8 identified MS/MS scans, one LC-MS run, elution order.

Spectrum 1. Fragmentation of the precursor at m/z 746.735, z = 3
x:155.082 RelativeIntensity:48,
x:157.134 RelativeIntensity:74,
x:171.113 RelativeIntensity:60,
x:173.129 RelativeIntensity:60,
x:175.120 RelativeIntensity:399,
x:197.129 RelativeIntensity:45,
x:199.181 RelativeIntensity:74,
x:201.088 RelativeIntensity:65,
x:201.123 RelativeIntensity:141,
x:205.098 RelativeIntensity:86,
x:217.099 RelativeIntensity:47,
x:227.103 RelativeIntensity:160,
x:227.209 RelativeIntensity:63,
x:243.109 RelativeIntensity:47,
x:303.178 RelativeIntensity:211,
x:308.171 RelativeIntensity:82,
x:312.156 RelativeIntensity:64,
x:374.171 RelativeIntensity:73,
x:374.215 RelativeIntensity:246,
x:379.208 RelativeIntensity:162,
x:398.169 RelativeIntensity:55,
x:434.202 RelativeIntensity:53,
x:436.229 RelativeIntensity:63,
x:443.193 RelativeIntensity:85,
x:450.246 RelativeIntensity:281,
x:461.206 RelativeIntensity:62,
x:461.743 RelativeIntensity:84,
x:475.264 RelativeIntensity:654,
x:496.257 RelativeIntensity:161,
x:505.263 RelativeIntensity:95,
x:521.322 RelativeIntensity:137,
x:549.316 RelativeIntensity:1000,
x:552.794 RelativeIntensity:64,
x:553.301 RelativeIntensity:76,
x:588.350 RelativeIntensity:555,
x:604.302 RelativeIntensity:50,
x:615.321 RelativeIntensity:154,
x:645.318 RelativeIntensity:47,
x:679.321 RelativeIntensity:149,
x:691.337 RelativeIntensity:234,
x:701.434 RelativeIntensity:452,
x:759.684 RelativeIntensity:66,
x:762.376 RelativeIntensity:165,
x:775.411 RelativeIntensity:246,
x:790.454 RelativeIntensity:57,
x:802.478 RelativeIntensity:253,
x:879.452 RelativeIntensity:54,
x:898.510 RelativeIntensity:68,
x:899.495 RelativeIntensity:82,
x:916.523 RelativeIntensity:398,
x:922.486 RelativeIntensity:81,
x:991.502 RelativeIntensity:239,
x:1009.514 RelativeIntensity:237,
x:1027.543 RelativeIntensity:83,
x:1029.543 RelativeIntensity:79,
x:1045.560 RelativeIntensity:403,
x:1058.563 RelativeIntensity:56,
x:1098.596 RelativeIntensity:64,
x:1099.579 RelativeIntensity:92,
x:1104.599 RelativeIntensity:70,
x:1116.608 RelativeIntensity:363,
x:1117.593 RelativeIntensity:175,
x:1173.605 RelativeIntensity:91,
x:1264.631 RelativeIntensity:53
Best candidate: LGHAAVPEFSLAENTLLTAGAR [very high, 99%]
Modified residues: none | Molecular formula: C99H160N28O31 | Calculated monoisotopic mass: 2237.1804 Da | Bond coverage: 18 of 21 | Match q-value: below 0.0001 | Source protein: Nucleoside ABC transporter ATP-binding protein (Pden_1763, A1B2W6) | Taxon: Paracoccus denitrificans
Marked peaks:
b2 171.11
internal SL-CO 173.13
y1 175.12
internal VP 197.13
internal AE 201.09
internal SL 201.12
internal PE 227.10
y3 303.18
b3 308.17
internal PEF 374.17
y4 374.22
b4 379.21
b5 450.25
internal PEFS 461.21
b9++ 461.74
y5 475.26
b10-H2O++ 496.26
b10++ 505.26
a6 521.32
b6 549.32
b11-H2O++ 552.79
y6 588.35
y7 701.43
b8 775.41
y8 802.48
y9-H2O 898.51
y9-NH3 899.50
y9 916.52
b9 922.49
b10-H2O 991.50
b10 1009.51
y10-H2O 1027.54
y10 1045.56
y11-H2O 1098.60
y11-NH3 1099.58
b11-H2O 1104.60
y11 1116.61

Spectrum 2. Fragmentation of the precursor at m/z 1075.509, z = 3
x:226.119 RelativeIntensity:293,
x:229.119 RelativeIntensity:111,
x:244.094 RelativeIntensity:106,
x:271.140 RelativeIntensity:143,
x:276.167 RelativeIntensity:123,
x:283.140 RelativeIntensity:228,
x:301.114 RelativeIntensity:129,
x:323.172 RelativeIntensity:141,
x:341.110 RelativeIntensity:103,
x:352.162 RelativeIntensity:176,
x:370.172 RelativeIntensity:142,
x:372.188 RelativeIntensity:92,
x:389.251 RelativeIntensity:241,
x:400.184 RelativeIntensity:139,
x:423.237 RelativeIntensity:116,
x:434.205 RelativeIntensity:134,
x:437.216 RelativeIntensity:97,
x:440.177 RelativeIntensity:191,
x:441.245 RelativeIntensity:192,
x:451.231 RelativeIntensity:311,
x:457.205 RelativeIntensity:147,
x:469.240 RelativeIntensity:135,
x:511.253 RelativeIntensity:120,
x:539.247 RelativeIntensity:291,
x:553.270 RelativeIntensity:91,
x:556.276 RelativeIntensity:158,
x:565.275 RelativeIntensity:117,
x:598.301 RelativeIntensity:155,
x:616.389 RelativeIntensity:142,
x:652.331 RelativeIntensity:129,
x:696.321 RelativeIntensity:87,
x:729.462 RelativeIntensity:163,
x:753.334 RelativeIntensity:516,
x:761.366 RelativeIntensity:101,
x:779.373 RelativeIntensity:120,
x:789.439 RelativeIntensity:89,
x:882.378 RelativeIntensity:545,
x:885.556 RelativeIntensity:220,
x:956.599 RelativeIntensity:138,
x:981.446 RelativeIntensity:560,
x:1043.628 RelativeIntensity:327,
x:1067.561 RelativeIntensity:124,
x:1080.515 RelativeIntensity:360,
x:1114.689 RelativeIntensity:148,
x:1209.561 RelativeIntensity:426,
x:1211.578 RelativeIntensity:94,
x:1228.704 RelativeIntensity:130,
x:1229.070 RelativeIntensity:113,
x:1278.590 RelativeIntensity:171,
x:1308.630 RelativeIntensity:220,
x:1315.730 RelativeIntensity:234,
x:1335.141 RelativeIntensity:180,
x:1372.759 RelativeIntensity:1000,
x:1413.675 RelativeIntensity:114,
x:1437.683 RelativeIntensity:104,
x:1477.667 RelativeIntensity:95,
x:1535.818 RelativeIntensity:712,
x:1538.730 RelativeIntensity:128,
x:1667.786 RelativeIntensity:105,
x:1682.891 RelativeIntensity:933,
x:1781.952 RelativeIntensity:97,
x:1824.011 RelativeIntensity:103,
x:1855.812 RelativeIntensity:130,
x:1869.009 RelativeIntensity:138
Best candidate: VGNEGVITVEENKGMETEVEVVEGMQFDR [very high, 99%]
Modified residues: none | Molecular formula: C135H218N36O51S2 | Calculated monoisotopic mass: 3223.5013 Da | Bond coverage: 18 of 28 | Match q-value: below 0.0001 | Source protein: Chaperonin GroEL (groEL1, A1B877) | Taxon: Paracoccus denitrificans
Marked peaks:
internal VE 229.12
internal NE 244.09
b3 271.14
y4++ 283.14
internal GNE 301.11
a4 372.19
b4 400.18
y3 437.22
b5-NH3 440.18
b5 457.21
b6-NH3 539.25
b6 556.28
y4 565.28
b7-NH3 652.33
y5 696.32
y6 753.33
b15++ 779.37
y7 882.38
y8 981.45
y9 1080.52
y10 1209.56
y22++ 1278.59
y11 1308.63
y23++ 1335.14
y12 1437.68
y13 1538.73
y14 1667.79
y16 1855.81

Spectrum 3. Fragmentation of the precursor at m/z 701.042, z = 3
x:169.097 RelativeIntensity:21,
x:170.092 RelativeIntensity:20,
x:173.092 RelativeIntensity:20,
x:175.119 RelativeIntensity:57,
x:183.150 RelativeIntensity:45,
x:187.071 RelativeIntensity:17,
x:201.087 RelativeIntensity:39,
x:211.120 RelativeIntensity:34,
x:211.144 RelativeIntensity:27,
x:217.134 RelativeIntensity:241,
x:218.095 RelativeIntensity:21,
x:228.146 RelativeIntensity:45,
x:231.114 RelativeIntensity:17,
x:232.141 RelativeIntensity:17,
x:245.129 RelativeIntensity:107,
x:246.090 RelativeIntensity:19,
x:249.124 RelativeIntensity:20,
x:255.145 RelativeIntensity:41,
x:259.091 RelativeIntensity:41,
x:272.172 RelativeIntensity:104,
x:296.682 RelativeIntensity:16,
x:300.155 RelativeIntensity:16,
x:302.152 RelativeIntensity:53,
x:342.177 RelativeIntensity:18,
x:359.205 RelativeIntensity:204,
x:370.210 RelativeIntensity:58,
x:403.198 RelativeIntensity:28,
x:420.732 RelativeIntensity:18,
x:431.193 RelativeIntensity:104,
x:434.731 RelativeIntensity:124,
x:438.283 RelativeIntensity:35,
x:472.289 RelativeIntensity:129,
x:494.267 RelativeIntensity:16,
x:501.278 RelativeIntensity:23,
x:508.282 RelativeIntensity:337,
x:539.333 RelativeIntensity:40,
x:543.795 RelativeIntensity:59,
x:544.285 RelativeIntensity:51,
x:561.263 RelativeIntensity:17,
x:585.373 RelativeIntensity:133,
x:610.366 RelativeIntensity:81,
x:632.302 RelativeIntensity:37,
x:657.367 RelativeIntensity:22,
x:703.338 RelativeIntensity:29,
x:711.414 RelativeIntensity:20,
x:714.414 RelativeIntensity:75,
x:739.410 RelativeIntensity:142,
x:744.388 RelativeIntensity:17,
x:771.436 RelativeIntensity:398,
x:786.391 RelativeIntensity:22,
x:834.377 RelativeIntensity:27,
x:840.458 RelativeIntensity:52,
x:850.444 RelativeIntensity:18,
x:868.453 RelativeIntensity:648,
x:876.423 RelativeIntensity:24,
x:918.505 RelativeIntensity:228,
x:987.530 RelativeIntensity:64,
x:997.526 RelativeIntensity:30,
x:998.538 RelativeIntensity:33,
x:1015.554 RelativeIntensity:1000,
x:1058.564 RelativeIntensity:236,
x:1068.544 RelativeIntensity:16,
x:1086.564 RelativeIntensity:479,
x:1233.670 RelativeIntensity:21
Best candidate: ARPITAEEFAPFGELLSPR [very high, 99%]
Modified residues: none | Molecular formula: C96H149N25O28 | Calculated monoisotopic mass: 2100.1004 Da | Bond coverage: 16 of 18 | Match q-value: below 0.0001 | Source protein: Ureidoglycolate hydrolase (Pden_2103, A1B3V1) | Taxon: Paracoccus denitrificans
Marked peaks:
internal AP 169.10
internal TA 173.09
y1 175.12
internal PI-CO 183.15
internal GE 187.07
internal AE 201.09
b2-NH3 211.12
internal PI 211.14
internal PF-CO 217.13
b2 228.15
internal PF 245.13
y2-NH3 255.15
internal EE 259.09
y2 272.17
b6-H2O++ 296.68
internal GEL 300.16
internal PFG 302.15
y3-NH3 342.18
y3 359.21
b7++ 370.21
internal PFGE 431.19
b8++ 434.73
b4 438.28
y4 472.29
y9++ 508.28
b5 539.33
y10++ 543.80
y5 585.37
b6 610.37
a7 711.41
y6 714.41
b7 739.41
y7 771.44
a8 840.46
b8-H2O 850.44
b8 868.45
y8 918.51
y9-NH3 998.54
y9 1015.55
a10 1058.56
b10-H2O 1068.54
b10 1086.56
y11 1233.67

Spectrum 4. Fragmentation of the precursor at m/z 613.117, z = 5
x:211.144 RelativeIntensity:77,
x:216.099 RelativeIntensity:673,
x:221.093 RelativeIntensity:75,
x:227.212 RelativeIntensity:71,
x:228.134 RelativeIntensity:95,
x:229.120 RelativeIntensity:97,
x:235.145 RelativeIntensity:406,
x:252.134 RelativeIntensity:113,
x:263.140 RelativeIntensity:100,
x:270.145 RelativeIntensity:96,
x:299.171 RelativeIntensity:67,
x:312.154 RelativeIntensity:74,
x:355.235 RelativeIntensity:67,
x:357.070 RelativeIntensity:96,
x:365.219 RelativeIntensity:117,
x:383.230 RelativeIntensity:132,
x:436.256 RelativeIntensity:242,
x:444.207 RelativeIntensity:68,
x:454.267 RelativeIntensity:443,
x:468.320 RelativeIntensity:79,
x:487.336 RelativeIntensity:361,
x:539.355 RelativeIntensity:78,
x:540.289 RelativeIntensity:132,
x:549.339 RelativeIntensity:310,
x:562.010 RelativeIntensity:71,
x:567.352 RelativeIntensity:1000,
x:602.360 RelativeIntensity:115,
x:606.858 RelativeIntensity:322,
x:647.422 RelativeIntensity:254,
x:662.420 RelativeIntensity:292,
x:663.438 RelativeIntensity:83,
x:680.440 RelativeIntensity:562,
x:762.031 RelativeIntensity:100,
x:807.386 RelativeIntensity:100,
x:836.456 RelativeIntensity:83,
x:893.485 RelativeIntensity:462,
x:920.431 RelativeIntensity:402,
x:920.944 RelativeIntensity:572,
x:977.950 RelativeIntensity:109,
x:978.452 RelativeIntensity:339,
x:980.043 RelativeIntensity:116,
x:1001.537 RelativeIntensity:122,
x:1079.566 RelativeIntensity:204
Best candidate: LPATIAIVTNIDPEHMEHWGSFDALRK [high, 85%]
Modified residues: none | Molecular formula: C138H213N37O40S | Calculated monoisotopic mass: 3060.5491 Da | Bond coverage: 12 of 26 | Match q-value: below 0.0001 | Source protein: UDP-N-acetylmuramate--L-alanine ligase (murC, A1BAL4) | Taxon: Paracoccus denitrificans
Marked peaks:
b2 211.14
internal TN 216.10
internal NI 228.13
internal ID 229.12
internal PAT-H2O 252.13
internal PAT 270.15
a4 355.24
b4-H2O 365.22
b4 383.23
internal TNID 444.21
internal PATIA 454.27
y4 487.34
a6 539.36
y9++ 540.29
b6-H2O 549.34
b6 567.35
y5 602.36
b7-H2O 662.42
b7 680.44
y13++ 807.39
y7 836.46
y8 893.49
y15++ 920.43
y16++ 977.95
y9 1079.57

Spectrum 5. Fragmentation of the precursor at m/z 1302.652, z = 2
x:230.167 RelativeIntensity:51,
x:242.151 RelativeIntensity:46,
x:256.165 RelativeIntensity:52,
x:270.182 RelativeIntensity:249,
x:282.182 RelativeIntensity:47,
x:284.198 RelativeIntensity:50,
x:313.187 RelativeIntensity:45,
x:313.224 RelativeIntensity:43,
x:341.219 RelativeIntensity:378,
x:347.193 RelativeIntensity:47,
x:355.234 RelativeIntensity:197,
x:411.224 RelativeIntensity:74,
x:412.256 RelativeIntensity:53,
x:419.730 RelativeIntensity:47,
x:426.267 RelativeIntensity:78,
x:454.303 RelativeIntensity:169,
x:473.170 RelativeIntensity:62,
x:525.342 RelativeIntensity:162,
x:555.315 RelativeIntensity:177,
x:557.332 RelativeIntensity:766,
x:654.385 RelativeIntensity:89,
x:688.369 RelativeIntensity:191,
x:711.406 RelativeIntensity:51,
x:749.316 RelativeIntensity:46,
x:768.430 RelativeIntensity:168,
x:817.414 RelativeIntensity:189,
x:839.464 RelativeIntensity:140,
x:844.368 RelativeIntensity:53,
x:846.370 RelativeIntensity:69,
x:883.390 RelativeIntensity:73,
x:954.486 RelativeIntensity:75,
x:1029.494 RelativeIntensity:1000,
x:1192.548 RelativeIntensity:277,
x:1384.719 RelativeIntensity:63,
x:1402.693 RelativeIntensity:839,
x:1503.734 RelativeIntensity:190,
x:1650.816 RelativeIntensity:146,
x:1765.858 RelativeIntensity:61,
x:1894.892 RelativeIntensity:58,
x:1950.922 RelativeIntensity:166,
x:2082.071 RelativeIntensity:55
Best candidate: AVVALAEGGADFTPLYPDEMPLAEK [very high, 99%]
Modified residues: none | Molecular formula: C118H182N26O38S | Calculated monoisotopic mass: 2603.2829 Da | Bond coverage: 17 of 24 | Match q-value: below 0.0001 | Source protein: Formate--tetrahydrofolate ligase (fhs1, A1B1M8) | Taxon: Paracoccus denitrificans
Marked peaks:
internal ALA 256.17
b3 270.18
internal PLA 282.18
internal VAL 284.20
a4 313.22
b4 341.22
y3 347.19
internal VALA 355.23
internal PLAE 411.22
b5 454.30
internal PDEM 473.17
b6 525.34
y5 557.33
b7 654.39
y6 688.37
b8 711.41
b9 768.43
y7 817.41
b10 839.46
b11 954.49
y9 1029.49
y10 1192.55
y12 1402.69
y13 1503.73
y14 1650.82
y15 1765.86
y18 1950.92

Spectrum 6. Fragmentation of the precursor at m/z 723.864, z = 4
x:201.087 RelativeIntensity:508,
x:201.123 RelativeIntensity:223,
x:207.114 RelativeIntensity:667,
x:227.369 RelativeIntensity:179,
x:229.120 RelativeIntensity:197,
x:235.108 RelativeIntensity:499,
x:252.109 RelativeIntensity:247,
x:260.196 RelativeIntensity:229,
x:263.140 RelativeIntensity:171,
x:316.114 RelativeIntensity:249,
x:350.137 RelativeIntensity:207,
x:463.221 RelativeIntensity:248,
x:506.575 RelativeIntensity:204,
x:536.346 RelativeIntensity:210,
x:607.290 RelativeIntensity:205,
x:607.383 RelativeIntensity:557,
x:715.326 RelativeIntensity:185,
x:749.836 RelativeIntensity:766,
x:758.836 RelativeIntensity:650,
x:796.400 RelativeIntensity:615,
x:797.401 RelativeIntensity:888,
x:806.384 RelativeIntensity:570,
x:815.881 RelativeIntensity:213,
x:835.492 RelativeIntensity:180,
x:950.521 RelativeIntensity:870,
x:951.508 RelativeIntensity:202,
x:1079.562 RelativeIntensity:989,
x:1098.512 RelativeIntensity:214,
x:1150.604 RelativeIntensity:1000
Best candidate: NHEMKDPVYVTDSLIAEDIDAYLLK [high, 90%]
Modified residues: none | Molecular formula: C129H202N30O43S | Calculated monoisotopic mass: 2891.4263 Da | Bond coverage: 11 of 24 | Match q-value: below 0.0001 | Source protein: Multifunctional fusion protein (cysC, A1BAB6) | Taxon: Paracoccus denitrificans
Marked peaks:
internal AE 201.09
internal VT 201.12
internal AY-CO 207.11
internal DI 229.12
internal AY 235.11
b2 252.11
y2 260.20
internal VY 263.14
internal AED 316.11
internal DAY 350.14
internal IDAY 463.22
y4 536.35
b10++ 607.29
y5 607.38
b12++ 715.33
b13-H2O++ 749.84
b13++ 758.84
b14-H2O++ 806.38
y7 835.49
y8 950.52
y9 1079.56
y10 1150.60

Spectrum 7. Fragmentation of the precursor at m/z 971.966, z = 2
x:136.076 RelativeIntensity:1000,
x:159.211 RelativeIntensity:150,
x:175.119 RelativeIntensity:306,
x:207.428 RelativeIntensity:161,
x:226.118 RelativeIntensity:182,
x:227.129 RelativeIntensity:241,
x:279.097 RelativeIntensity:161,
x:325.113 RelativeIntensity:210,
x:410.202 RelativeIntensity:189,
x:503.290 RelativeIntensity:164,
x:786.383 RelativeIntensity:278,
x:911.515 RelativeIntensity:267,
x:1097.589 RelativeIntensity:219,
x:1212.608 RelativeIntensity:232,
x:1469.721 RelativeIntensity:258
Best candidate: ESGSIEQDADIVMFVFR [high, 90%]
Modified residues: none | Molecular formula: C85H131N21O29S | Calculated monoisotopic mass: 1941.9142 Da | Bond coverage: 5 of 16 | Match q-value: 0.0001 | Source protein: Replicative DNA helicase (Pden_4469, A1BAI9) | Taxon: Paracoccus denitrificans
Marked peaks:
y1 175.12
y7 911.52
y9 1097.59
y10 1212.61
y12 1469.72

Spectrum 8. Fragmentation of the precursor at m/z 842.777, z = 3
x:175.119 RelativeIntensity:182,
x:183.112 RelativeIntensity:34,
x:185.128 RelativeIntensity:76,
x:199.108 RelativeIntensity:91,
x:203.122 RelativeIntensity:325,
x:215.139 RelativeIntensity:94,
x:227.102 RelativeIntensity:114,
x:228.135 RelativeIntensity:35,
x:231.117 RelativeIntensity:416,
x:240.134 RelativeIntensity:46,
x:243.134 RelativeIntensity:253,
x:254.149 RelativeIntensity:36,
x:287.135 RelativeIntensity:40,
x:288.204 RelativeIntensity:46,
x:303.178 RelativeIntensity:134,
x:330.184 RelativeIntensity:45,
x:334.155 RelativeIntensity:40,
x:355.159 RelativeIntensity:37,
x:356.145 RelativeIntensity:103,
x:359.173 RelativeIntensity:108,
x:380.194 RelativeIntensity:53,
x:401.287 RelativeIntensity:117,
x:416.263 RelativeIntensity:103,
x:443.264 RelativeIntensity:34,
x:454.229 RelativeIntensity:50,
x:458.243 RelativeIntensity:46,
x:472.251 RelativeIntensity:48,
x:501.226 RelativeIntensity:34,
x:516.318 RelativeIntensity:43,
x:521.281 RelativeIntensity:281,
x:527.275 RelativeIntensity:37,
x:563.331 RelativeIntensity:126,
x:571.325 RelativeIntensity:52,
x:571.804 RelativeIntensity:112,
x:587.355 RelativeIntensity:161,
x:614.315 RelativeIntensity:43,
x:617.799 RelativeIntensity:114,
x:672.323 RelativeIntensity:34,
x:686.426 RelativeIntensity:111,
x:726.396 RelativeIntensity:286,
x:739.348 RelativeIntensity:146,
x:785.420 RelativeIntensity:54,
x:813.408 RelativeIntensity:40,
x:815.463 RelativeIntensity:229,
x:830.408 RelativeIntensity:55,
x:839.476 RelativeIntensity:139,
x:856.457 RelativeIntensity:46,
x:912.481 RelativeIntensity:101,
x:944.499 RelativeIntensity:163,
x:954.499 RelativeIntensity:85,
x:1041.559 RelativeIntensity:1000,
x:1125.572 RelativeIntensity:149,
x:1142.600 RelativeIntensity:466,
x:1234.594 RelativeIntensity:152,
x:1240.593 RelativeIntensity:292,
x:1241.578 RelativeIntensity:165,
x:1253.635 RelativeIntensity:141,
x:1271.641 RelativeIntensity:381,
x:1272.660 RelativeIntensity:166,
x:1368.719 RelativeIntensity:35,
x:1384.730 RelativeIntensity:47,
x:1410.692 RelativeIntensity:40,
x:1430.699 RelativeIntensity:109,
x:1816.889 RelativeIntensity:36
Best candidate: VMVGAIDVATNAIETPEEVADILR [very high, 99%]
Modified residues: none | Molecular formula: C109H184N28O38S | Calculated monoisotopic mass: 2525.3047 Da | Bond coverage: 18 of 23 | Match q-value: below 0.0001 | Source protein: Methionine synthase (B12-independent) (Pden_1355, A1B1R3) | Taxon: Paracoccus denitrificans
Marked peaks:
y1 175.12
internal AI 185.13
internal TP 199.11
a2 203.12
internal IE-CO 215.14
internal PE 227.10
internal VGA 228.14
b2 231.12
internal IE 243.13
internal ATN 287.14
y2 288.20
b3 330.18
internal PEE 356.15
internal MVGA 359.17
y3 401.29
b5 458.24
y4 516.32
y9++ 521.28
b6 571.33
y10++ 571.80
y5 587.36
y6 686.43
b8 785.42
y7 815.46
b9 856.46
y17-NH3++ 912.48
y8 944.50
y9 1041.56
b12-NH3 1125.57
b12 1142.60
y11-H2O 1253.64
y11 1271.64
b14 1384.73

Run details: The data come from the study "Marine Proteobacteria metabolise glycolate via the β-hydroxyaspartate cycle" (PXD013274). The material is from Paracoccus denitrificans PD1222. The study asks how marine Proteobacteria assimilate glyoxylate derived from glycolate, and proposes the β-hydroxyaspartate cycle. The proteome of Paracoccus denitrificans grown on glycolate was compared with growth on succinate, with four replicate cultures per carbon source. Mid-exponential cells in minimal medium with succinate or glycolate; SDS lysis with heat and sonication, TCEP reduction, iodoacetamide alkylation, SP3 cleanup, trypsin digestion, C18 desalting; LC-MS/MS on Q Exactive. For digestion, trypsin was used. Source instrument: Q Exactive.